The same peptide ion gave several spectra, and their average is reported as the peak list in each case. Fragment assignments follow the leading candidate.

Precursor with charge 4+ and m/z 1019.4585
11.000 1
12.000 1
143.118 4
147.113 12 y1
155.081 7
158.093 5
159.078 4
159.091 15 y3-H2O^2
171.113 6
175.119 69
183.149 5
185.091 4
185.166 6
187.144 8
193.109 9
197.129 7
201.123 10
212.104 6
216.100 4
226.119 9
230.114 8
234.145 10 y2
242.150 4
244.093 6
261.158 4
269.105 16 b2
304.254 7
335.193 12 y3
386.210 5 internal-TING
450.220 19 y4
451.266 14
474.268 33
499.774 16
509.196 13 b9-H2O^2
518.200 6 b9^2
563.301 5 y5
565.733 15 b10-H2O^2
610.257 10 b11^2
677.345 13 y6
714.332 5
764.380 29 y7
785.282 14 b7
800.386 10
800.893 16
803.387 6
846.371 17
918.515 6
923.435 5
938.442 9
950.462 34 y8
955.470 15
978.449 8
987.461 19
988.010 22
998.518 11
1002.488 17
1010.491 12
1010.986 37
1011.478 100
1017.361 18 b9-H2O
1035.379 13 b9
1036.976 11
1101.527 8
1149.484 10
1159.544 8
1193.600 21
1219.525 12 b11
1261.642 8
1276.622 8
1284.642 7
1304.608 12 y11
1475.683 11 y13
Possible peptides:
1. HMNADTDYSIAEAAFN[Deamidated]KGETAM[Oxidation]TINGPWAWSNIDTSK (confidence 50%)
2. HMNADTDYSIAEAAFNKGETAM[Oxidation]TIN[Deamidated]GPWAWSNIDTSK (confidence 35%)
Source protein: Maltose/maltodextrin-binding periplasmic protein (malE, P0AEX9) | Species: Escherichia coli

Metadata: Organism: Escherichia coli. Fragmented using HCD.